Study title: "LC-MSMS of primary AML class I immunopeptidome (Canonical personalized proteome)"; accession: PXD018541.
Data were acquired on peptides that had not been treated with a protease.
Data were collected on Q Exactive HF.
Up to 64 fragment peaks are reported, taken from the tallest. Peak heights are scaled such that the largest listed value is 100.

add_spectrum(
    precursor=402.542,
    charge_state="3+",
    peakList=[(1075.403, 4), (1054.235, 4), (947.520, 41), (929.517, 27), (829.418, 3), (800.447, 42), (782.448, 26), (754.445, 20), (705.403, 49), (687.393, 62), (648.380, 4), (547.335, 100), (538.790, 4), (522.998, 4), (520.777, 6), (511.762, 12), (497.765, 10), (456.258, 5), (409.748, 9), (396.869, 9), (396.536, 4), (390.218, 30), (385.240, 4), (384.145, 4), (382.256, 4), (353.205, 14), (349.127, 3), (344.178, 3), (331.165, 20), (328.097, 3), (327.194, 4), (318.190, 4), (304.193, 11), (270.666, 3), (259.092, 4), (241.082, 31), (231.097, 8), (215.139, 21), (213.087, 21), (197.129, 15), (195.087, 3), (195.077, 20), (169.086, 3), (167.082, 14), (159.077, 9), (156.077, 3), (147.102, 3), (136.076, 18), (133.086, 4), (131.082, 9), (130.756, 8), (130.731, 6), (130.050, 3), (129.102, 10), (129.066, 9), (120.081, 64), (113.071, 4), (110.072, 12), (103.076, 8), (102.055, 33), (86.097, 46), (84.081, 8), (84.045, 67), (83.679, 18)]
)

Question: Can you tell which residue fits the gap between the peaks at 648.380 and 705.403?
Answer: For a gap of 57.023, the match is glycine (G), with residue mass 57.021.

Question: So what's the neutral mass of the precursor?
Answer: Subtract 1.00728 from the m/z and multiply the result by 3: 1204.604 Da.

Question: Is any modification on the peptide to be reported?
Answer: No, none.

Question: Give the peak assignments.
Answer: y4 at 547.335; y5 +T at 648.380; y6 +G at 705.403; y6 2+ at 353.205; y7 2+ +I at 409.748; y8 +E at 947.520; y9 2+ +E at 538.790; b2 +EE at 259.092; b9 2+ at 520.777; y6-H2O at 687.393; y8-H2O at 929.517; b2-H2O at 241.082; b9-H2O 2+ at 511.762; a1 at 102.055; a2 at 231.097; precursor-H2O 3+ at 396.536; precursor-NH3 3+ at 396.869; internal-GT-CO at 131.082; internal-GT at 159.077; internal-PRK at 382.256; immonium E-H2O at 84.045; immonium K-NH3 at 84.081; immonium L/I at 86.097; immonium F at 120.081

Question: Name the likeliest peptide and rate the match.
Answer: EEEIGTPRKF
Posterior probability: 99%
Could also be: none close

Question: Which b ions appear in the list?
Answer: b2 and b9.

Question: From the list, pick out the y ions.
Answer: y4, y5, y6, y7, y8 and y9.

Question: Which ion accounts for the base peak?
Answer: m/z 547.335 is y4: the last 4 residues (PRKF), charge 1+.

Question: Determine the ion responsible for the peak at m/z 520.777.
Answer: At m/z 520.777: b9 2+, corresponding to the first 9 residues (EEEIGTPRK), charge 2+.